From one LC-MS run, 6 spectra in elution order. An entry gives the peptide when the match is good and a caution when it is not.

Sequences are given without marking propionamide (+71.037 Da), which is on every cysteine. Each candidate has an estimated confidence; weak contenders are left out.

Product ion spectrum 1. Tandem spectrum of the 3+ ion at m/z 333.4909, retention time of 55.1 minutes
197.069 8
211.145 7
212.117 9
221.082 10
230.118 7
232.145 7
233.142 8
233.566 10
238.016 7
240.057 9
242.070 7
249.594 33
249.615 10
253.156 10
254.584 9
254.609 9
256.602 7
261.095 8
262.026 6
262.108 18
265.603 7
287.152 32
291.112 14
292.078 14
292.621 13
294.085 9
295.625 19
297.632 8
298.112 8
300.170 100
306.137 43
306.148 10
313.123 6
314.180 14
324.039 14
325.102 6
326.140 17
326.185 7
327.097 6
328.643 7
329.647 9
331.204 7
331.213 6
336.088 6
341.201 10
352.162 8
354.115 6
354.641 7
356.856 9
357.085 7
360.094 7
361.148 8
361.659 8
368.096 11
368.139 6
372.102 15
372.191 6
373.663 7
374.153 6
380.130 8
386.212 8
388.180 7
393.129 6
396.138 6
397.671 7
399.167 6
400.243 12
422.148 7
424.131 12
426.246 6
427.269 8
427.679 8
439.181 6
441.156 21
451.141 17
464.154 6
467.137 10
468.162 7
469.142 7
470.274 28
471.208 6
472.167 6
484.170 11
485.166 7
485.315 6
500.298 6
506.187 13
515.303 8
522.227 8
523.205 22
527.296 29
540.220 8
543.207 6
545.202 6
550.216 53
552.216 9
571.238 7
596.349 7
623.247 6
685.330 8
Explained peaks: no ion series assigned
Putative peptide: no confident match
Neutral mass: 997.451 Da

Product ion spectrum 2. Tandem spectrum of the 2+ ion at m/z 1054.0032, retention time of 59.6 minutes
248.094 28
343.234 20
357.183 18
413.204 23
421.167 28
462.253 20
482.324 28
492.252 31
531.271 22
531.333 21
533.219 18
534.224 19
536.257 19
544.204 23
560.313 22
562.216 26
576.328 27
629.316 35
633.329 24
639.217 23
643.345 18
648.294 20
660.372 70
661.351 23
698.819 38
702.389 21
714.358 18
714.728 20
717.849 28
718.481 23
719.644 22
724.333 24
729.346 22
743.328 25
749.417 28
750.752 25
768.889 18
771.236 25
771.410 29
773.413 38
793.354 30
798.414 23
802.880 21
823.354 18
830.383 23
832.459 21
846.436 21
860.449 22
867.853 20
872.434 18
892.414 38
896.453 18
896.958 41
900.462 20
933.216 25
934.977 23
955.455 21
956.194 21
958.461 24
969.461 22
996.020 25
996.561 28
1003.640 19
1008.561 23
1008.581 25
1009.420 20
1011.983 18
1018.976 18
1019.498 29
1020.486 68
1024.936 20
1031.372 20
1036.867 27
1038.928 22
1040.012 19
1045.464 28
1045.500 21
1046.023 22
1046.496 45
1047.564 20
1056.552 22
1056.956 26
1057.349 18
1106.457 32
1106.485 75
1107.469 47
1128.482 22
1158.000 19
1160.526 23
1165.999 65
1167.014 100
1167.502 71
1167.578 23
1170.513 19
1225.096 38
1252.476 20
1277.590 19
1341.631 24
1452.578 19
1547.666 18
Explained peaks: no ion series assigned
Putative peptide: not identified
Neutral mass: 2105.992 Da

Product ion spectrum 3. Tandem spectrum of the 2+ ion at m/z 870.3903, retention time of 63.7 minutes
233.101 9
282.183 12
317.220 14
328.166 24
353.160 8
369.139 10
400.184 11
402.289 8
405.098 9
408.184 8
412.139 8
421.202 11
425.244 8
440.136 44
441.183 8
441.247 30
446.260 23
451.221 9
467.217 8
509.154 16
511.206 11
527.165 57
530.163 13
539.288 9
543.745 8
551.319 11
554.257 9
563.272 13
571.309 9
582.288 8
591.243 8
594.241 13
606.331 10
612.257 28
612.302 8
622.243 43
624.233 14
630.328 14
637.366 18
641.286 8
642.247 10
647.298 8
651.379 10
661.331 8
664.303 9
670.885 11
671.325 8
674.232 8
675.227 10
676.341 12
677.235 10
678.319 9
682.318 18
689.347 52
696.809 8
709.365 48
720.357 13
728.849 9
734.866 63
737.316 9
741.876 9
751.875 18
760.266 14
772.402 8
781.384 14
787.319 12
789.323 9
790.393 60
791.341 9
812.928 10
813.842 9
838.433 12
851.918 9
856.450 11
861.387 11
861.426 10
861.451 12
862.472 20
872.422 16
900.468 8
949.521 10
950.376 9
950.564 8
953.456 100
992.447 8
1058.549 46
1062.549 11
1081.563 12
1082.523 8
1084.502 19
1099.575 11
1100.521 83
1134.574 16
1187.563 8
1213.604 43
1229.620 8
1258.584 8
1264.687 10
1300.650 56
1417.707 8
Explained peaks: no ion series assigned
Putative peptide: unknown
Neutral mass: 1738.766 Da

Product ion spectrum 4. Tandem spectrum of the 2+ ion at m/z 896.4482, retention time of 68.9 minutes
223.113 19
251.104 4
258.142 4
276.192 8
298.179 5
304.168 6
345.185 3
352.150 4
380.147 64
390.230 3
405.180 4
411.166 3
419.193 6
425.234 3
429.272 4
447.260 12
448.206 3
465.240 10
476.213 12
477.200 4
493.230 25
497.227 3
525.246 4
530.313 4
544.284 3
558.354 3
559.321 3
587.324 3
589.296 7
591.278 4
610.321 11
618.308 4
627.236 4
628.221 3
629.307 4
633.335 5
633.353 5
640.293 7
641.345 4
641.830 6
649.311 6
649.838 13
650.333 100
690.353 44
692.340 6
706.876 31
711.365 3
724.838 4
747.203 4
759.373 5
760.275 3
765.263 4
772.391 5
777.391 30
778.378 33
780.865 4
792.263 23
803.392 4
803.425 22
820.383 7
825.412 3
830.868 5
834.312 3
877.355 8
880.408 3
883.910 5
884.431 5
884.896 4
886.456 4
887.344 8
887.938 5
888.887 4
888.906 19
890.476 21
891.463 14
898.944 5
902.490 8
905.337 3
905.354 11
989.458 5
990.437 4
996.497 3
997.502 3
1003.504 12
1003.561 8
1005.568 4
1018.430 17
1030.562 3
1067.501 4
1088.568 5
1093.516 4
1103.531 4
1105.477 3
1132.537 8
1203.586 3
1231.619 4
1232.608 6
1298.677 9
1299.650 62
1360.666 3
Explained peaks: no ion series assigned
Putative peptide: unassigned
Neutral mass: 1790.882 Da

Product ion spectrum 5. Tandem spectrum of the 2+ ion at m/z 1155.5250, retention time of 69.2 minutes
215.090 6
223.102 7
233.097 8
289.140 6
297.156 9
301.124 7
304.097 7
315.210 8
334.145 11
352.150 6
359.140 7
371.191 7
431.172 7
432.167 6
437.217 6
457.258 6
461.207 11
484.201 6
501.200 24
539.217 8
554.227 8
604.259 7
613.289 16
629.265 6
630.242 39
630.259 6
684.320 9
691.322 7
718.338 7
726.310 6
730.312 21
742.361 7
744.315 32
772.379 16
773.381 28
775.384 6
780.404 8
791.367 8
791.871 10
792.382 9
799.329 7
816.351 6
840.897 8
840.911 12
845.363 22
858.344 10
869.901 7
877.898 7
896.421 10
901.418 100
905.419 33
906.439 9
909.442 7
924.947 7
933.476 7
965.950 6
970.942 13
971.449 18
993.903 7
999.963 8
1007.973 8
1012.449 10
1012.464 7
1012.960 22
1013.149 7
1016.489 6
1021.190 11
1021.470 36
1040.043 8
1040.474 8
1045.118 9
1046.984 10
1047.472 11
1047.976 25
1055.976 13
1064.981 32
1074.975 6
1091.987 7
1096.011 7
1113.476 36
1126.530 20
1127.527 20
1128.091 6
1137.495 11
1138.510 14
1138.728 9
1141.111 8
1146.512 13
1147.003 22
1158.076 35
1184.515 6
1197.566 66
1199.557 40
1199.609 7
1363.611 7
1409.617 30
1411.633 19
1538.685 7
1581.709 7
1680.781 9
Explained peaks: no ion series assigned
Putative peptide: unidentified
Neutral mass: 2309.035 Da

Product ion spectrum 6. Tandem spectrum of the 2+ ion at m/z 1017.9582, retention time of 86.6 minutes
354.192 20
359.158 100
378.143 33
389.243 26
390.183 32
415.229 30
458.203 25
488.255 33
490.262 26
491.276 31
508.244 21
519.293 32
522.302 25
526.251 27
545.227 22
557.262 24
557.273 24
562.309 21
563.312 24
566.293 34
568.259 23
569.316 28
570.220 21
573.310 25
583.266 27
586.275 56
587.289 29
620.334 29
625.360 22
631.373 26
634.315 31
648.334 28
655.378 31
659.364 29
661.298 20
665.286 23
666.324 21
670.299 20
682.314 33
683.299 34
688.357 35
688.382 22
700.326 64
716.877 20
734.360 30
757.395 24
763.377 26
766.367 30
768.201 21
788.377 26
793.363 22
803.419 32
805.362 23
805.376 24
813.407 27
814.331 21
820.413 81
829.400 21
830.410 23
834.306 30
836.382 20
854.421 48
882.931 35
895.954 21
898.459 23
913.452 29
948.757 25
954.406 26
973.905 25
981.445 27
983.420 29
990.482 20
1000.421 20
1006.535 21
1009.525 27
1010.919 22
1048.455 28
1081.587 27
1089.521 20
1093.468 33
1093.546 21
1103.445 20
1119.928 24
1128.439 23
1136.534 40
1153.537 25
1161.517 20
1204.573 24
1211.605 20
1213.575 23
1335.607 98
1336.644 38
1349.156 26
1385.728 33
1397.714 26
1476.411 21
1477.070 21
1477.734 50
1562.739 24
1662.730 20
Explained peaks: 522.302: y_4; 766.367: y_6; 1335.607: y_11; 1562.739: y_13; 586.275: b_6; 700.326: b_7; 634.315: y_5-NH3; 682.314: b_7-H2O; 683.299: b_7-NH3
Putative peptide: GTQDALNPEDEVDEFLSR
Confidence in the match: 0.45
Runners-up: other, 0.55
Neutral mass: 2033.902 Da

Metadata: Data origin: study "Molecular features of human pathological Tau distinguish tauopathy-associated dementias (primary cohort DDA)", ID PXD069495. This sample is of Homo sapiens origin. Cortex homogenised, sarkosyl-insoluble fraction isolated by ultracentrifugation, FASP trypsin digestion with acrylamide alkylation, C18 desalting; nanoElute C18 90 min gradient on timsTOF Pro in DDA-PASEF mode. Recorded for this sample: material: cerebral cortex; clinical group: Alzheimer disease; extract: sarkosyl-insoluble fraction. Protease used: trypsin. Instrument | timsTOF Pro.